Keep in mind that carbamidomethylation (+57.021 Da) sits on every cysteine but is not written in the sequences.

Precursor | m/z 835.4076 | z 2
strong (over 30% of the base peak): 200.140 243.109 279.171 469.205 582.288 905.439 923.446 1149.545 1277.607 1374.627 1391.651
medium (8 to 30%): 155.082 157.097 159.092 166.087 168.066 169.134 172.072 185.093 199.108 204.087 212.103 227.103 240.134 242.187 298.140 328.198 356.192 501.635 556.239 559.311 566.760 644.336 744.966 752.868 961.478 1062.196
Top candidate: KITTDYNSPEAGNIF 99%
Mods: none | Error: +0.7 ppm | Matched intensity: 76% | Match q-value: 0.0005
Assignments:
y1 166.087
y2 279.171
b2 242.187
b5 559.311
b8 923.446
b10 1149.545
b12 1277.607
b13 1391.651
b14 2+ 752.868
b8-H2O 905.439
b10-NH3 2+ 566.760
b13-NH3 1374.627
internal-SP-CO 157.097
internal-GN 172.072
internal-SP 185.093
internal-PE-CO 199.108
internal-PE 227.103
internal-AGN 243.109
internal-PEA 298.140
internal-AGNI 356.192
internal-PEAGN 469.205
internal-PEAGNI 582.288

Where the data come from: No enzymatic digestion preceded the measurement of these peptides. Instrument | Q Exactive.